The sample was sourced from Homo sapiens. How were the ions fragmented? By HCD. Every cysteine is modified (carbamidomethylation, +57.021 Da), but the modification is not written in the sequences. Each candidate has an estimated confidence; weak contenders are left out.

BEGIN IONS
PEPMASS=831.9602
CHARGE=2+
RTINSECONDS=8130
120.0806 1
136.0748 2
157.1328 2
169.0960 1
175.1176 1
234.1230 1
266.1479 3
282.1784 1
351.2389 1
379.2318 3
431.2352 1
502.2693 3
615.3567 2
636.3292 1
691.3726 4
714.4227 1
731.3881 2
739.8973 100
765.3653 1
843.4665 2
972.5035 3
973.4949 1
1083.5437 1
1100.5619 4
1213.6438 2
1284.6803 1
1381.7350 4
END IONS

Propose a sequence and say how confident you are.
ALPPAIQEEVLAQQR - 99%

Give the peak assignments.
157.1328 = a(2) | 169.0960 = PA internal | 175.1176 = y(1) | 266.1479 = PPA internal | 282.1784 = b(3) | 351.2389 = a(4) | 379.2318 = b(4) | 431.2352 = y(3) | 502.2693 = y(4) | 615.3567 = y(5) | 636.3292 = PPAIQE internal | 691.3726 = y(12)²⁺ | 714.4227 = y(6) | 731.3881 = y(13)-NH3²⁺ | 739.8973 = y(13)²⁺ | 843.4665 = y(7) | 972.5035 = y(8) | 1083.5437 = y(9)-NH3 | 1100.5619 = y(9) | 1213.6438 = y(10) | 1284.6803 = y(11) | 1381.7350 = y(12)

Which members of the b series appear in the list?
b3 and b4.

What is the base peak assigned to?
What appears at m/z 739.8973 is y(13)²⁺, namely the last 13 residues (PPAIQEEVLAQQR), charge 2+.

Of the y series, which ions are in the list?
y1, y3, y4, y5, y6, y7, y8, y9, y10, y11, y12 and y13.